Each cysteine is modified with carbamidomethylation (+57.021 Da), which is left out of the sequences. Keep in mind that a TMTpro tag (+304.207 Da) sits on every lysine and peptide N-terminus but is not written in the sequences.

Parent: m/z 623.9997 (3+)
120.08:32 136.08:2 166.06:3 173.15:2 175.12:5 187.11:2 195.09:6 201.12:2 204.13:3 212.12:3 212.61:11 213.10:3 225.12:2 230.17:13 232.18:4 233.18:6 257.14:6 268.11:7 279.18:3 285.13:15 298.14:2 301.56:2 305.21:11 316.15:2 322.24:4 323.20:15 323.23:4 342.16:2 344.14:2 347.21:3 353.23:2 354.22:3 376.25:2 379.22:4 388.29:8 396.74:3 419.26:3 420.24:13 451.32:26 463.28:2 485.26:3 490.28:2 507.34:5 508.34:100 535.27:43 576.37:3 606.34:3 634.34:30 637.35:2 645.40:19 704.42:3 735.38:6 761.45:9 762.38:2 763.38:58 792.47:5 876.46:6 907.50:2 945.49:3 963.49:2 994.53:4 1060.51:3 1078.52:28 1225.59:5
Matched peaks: 508.34 [y2], 763.38 [b4], 535.27 [b2], 120.08 [F immonium], 634.34 [b3], 1078.52 [b7], 451.32 [y1], 645.40 [y3], 285.13 [int. FH], 323.20 [y3²⁺], 420.24 [b1], 305.21 [intact tag], 876.46 [b5], 257.14 [int. FH-CO], 195.09 [int. HG], 735.38 [a4], 792.47 [y4], 1225.59 [b8], 994.53 [y6], 606.34 [a3], 945.49 [b6-H2O], 396.74 [y4²⁺], 1060.51 [b7-H2O], 342.16 [int. FHG], 963.49 [b6], 298.14 [int. LSD-H2O], 316.15 [int. LSD], 907.50 [y5], 344.14 [int. DVE], 201.12 [int. LS]
Proposed peptide: DDVELSDFHGK [0.99]
Error: +0.4 ppm
Explained intensity: 77%
Backbone bonds with an ion: 10 of 10
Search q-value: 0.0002
Source protein: Pyruvate dehydrogenase phosphatase regulatory subunit, mitochondrial (Pdpr, A0A8I5ZQQ3)
Organism: Rattus norvegicus
Observed mass: 1868.977 Da
Order taken from the database: none

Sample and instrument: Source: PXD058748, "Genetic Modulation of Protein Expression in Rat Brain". Taxonomy: Rattus norvegicus. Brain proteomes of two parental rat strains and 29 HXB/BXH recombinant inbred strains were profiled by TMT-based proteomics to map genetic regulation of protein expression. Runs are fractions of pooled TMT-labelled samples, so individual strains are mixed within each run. Experimental condition: material: whole brain. Cleavage enzyme: trypsin. The peptide ions were fragmented by HCD; the mass spectrometer was Orbitrap Fusion.